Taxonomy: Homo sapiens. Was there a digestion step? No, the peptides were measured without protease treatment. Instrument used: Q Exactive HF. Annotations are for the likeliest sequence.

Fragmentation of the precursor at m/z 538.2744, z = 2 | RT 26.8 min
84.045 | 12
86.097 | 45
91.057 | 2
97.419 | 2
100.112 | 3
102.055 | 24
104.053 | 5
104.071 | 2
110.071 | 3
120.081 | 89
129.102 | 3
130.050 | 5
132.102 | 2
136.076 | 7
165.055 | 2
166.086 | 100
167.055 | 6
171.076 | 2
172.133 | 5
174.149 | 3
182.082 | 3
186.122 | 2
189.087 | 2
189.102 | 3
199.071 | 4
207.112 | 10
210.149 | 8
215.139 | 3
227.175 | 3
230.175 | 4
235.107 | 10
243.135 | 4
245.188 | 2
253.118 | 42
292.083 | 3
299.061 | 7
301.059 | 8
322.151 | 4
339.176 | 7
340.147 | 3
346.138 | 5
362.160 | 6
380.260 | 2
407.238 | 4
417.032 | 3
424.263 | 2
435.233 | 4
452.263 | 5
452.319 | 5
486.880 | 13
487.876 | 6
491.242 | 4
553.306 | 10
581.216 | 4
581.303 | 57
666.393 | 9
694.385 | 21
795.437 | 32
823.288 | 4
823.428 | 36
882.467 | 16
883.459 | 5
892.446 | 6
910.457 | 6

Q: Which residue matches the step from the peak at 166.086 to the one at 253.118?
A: The difference is 87.032, which corresponds to serine (S), residue mass 87.032.

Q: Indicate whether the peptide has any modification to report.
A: Yes, the peptide bears cyclisation to pyroglutamate on the N-terminus.

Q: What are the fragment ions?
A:
mz,ion
84.05,a1
86.10,imm. L/I
102.06,imm. E
120.08,imm. F
166.09,y1
215.14,internal IE-CO
235.11,y2-H2O
243.14,internal IE
253.12,y2
322.15,b3-NH3
339.18,b3
424.26,a4
435.23,b4-NH3
452.26,b4
553.31,a5
581.30,b5
666.39,a6
694.39,b6
795.44,a7
823.43,b7
882.47,a8
892.45,b8-H2O
910.46,b8

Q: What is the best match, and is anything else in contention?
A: (-17.03)-QARIEIESF
Estimated confidence: very strong, 99%

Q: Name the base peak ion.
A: The ion at m/z 166.086 is y1, corresponding to the last residue (F), charge 1+.

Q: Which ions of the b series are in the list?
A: b3, b4, b5, b6, b7 and b8.

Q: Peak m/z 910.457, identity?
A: The peak at m/z 910.457 is assigned to b8, which represents the first 8 residues (QARIEIES), charge 1+.